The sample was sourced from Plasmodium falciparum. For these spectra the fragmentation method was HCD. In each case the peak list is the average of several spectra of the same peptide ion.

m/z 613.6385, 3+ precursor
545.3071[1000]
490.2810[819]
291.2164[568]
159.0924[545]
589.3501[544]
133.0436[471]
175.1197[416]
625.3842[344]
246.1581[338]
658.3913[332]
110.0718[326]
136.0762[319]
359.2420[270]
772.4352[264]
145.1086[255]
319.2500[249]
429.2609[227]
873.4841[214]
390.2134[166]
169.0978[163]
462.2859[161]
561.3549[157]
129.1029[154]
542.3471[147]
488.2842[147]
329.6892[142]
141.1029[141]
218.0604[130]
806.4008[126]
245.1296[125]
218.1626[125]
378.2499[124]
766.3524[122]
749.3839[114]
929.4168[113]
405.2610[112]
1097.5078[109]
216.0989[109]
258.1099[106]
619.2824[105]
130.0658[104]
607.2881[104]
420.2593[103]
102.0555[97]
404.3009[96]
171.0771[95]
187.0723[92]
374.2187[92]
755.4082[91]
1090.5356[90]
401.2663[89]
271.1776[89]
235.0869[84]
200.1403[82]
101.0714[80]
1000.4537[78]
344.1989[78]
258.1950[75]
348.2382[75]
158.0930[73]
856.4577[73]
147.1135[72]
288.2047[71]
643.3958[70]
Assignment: (itraq4)-TPFVC(cam)GC(cam)TNLGEALR
Confidence: confident
Runners-up: none
Modified residues: an iTRAQ 4-plex tag on the N-terminus, carbamidomethylation on C5 and carbamidomethylation on C7
Backbone bonds with an ion: 13 of 14
Protein match: Pyridoxal 5'-phosphate synthase subunit Pdx1 (pdx1, C6KT50)
Species: Plasmodium falciparum
Residues the ladder does not order: P2-F3
Fragment assignments:
545.3071[1000] <y5+>
490.2810[819] <b3+>
291.2164[568] <?>
159.0924[545] <?>
589.3501[544] <b4+>
133.0436[471] <Imm-C(cam)>
175.1197[416] <y1+>
625.3842[344] <?>
246.1581[338] <b1+>
658.3913[332] <y6+>
110.0718[326] <?>
136.0762[319] <?>
359.2420[270] <y3+>
772.4352[264] <y7+>
145.1086[255] <tag ion>
319.2500[249] <?>
429.2609[227] <?>
873.4841[214] <y8+>
390.2134[166] <?>
169.0978[163] <?>
462.2859[161] <a3+>
561.3549[157] <a4+>
129.1029[154] <?>
542.3471[147] <?>
488.2842[147] <y4+>
329.6892[142] <?>
141.1029[141] <?>
218.0604[130] <int. C(cam)G>
806.4008[126] <b6+>
245.1296[125] <int. PF>
218.1626[125] <a1+>
378.2499[124] <?>
766.3524[122] <?>
749.3839[114] <b5+>
929.4168[113] <?>
405.2610[112] <?>
1097.5078[109] <?>
216.0989[109] <int. TN>
258.1099[106] <int. GEA>
619.2824[105] <?>
130.0658[104] <?>
607.2881[104] <?>
420.2593[103] <?>
102.0555[97] <Imm-E>
404.3009[96] <?>
171.0771[95] <?>
187.0723[92] <int. GE>
374.2187[92] <?>
755.4082[91] <y7-NH3+>
1090.5356[90] <y10+>
401.2663[89] <?>
271.1776[89] <y2-NH3+>
235.0869[84] <?>
200.1403[82] <?>
101.0714[80] <?>
1000.4537[78] <?>
344.1989[78] <int. PFV>
258.1950[75] <?>
348.2382[75] <?>
158.0930[73] <y1-NH3+>
856.4577[73] <y8-NH3+>
147.1135[72] <?>
288.2047[71] <y2+>
643.3958[70] <?>